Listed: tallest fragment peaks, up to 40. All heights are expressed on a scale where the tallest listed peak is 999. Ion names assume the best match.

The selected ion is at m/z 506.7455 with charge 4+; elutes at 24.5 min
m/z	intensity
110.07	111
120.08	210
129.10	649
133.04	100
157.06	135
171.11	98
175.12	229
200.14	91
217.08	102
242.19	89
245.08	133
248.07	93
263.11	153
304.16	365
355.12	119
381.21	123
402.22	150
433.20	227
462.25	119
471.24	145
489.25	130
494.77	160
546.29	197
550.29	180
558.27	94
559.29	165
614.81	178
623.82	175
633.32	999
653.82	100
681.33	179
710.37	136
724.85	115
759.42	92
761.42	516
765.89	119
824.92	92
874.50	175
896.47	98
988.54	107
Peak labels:
immonium C(cam): 133.04
y1: 175.12
internal DE-CO: 217.08
b2: 242.19
internal DE: 245.08
internal C[+57.0215]S: 248.07
y2: 304.16
y6++: 381.21
b3: 402.22
y3: 433.20
b4-H2O: 471.24
b4: 489.25
y8++: 494.77
y4: 546.29
y9-H2O++: 550.29
b5-H2O: 558.27
y9++: 559.29
y10-H2O++: 614.81
y10++: 623.82
y5: 633.32
y11++: 681.33
y12++: 724.85
y6: 761.42
y7: 874.50
y8: 988.54
ID: KIC[+57.0215]SSSDEENLKSLEER
Estimated confidence: confident
Mass error: +0.0 ppm; Share of listed intensity explained: 69%; Bonds covered: 15 of 16; Neutral mass: 2022.953 Da; Order taken from the database: K1-I2

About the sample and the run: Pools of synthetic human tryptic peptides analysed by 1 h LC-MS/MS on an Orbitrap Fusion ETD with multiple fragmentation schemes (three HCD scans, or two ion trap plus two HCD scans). Experimental condition: run type: standard. Frag. method: HCD. The sample consists of synthetic peptides.